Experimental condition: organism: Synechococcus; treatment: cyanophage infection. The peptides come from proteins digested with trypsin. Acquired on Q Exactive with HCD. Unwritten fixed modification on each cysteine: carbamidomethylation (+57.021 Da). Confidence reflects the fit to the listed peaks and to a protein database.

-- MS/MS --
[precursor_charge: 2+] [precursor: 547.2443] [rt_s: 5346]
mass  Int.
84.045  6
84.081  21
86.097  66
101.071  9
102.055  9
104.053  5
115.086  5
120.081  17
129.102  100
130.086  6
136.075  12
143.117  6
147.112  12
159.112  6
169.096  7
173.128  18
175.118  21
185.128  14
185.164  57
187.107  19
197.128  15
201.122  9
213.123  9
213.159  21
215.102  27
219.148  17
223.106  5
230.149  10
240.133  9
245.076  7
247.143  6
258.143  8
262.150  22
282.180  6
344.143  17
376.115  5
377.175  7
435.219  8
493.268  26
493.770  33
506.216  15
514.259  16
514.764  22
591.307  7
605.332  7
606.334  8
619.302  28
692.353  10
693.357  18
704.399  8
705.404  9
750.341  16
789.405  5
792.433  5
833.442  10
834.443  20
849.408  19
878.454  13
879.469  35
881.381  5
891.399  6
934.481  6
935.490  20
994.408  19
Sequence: VDEMLEDSR
P(correct): 0.99
Molecular formula: C43H72N12O19S | Error: -1.5 ppm | Matched intensity: 28% | Bond coverage: 8 of 8 | Order not shown by the fragments: none
Labelled peaks: {"86.097": "Imm-L/I", "619.302": "y5", "215.102": "b2", "262.150": "y2", "175.118": "y1", "994.408": "y8", "187.107": "a2", "344.143": "b3", "750.341": "y6", "506.216": "y4", "102.055": "Imm-E", "377.175": "y3", "84.045": "Imm-E-H2O", "376.115": "internal-DEM", "104.053": "Imm-M"}